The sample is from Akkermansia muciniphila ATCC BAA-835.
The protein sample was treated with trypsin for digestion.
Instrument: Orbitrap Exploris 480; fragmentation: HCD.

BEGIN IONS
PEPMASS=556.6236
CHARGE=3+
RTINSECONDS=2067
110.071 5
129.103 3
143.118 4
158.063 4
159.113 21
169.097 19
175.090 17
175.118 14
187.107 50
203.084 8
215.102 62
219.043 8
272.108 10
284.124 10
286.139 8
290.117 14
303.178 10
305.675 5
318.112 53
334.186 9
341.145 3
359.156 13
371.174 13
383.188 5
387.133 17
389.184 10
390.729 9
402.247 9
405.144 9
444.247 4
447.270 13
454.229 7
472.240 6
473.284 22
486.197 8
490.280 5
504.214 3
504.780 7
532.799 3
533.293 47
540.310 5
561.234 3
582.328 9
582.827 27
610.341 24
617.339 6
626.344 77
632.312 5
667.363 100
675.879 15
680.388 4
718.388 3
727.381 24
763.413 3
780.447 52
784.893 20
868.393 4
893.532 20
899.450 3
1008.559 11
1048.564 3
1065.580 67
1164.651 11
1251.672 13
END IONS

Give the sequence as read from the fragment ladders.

The neutral mass calculated from the precursor m/z 556.6236 and charge 3+ is 1666.849 Da.

y ladder (C-terminus first), start = water + proton (19.018):
y1 175.118: +156.100 = R
y2 303.178: +128.060 = Q
y3 402.247: +99.069 = V
y4 473.284: +71.037 = A
y5 610.341: +137.057 = H
y6 667.363: +57.022 = G
y7 780.447: +113.084 = L/I
y8 893.532: +113.085 = L/I
y9 1008.559: +115.027 = D
y10 1065.580: +57.021 = G
y11 1164.651: +99.071 = V
y12 1251.672: +87.021 = S
Spacing between the final y ion and MH+: 416.18 = residues left unassigned

b ladder from the N-terminus, baseline proton = 1.007:
b2 215.102: +214.095 = possibly D + V
b3 318.112: +103.010 = C
b5 504.214: +186.102 = possibly S + V

b 318.112 plus y 1251.672 differs from the neutral mass plus two protons by 99.08 = V

Sequence with mass gaps: <gap 214.095>CVSVGDLLGHAVQR. I and L are not distinguished.

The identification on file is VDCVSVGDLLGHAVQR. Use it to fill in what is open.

Gap 214.095 -> VD (214.095)
Its calculated mass is 1666.846 Da, and the precursor gives 1666.849.

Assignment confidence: 0.99
Peak assignments:
110.071	immonium H
175.090	internal CV-CO
175.118	y(1)+
187.107	a(2)+
203.084	internal CV
215.102	b(2)+
219.043	internal DC
286.139	internal GDL
290.117	a(3)+
303.178	y(2)+
305.675	y(5)++
318.112	b(3)+
334.186	y(6)++
359.156	internal SVGD
389.184	internal CVSV
390.729	y(7)++
402.247	y(3)+
405.144	internal DCVS
447.270	y(8)++
473.284	y(4)+
486.197	b(5)-H2O+
504.214	b(5)+
504.780	y(9)++
533.293	y(10)++
582.827	y(11)++
610.341	y(5)+
617.339	y(12)-H2O++
626.344	y(12)++
667.363	y(6)+
675.879	y(13)++
727.381	y(14)++
763.413	y(7)-NH3+
780.447	y(7)+
784.893	y(15)++
893.532	y(8)+
1008.559	y(9)+
1065.580	y(10)+
1164.651	y(11)+
1251.672	y(12)+